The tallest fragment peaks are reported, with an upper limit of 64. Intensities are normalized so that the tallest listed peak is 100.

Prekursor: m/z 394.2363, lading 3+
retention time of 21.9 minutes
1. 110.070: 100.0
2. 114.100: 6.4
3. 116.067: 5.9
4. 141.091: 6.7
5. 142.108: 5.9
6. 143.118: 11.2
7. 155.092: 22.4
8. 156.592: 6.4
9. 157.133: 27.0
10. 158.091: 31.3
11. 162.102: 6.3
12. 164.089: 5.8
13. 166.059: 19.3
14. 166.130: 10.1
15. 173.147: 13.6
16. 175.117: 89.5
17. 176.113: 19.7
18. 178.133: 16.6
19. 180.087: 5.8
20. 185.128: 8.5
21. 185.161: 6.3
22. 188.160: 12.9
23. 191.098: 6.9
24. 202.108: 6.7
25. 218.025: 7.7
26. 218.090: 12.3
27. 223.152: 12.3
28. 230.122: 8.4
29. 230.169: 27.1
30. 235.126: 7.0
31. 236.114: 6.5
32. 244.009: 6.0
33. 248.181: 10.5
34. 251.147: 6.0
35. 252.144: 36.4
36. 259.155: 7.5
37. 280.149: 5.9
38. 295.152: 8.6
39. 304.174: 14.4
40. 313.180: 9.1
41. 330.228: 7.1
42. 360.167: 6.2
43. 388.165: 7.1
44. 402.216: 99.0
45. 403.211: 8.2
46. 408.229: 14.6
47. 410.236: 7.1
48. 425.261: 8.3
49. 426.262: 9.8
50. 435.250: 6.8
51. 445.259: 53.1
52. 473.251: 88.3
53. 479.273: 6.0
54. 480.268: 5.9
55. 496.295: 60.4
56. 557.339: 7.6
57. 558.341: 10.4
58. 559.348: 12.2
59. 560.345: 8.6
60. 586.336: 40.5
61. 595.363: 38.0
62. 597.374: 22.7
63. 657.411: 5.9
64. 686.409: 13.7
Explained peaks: 175.117 y1 +R; 156.592 y2^2+ +H; 425.261 y3 +L; 496.295 y4 +A; 595.363 y5 +V; 402.216 b2 +[TMT6plex]-GD; 473.251 b3 +A; 586.336 b4 +I; 158.091 y1-NH3; 295.152 y2-NH3; 408.229 y3-NH3; 479.273 y4-NH3; 445.259 a3; 558.341 a4; 157.133 internal AI-CO; 185.128 internal AI; 223.152 internal LH-CO; 251.147 internal LH; 110.070 immonium H; 230.169 cleaved tag
First choice: [TMT6plex]-GDAIVALHR [high, 99%]
Mods: a TMT 6/10/11-plex tag on the N-terminus
Chemical formula: C49[13C]4H90N15[15N]O14
Monoisotopic mass: 1179.6927 Da
Mass error: -4.8 ppm
Intensity explained: 62%
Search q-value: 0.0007
Protein: Pyruvate kinase (HaLaN_06731, A0A699YU80)
Location: 313-321
Neutral mass: 1179.687 Da

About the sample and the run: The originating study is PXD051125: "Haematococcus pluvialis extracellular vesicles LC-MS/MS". The sample: organism: Haematococcus pluvialis; material: extracellular vesicles from culture medium; treatment: high light (350 µmol/m2/s) and sodium acetate (45 mM) stress; extract: exosome protein extraction kit, tryptic peptides; method: TMT labelling, HPLC fractionation, LC-MS/MS. Protease used: trypsin.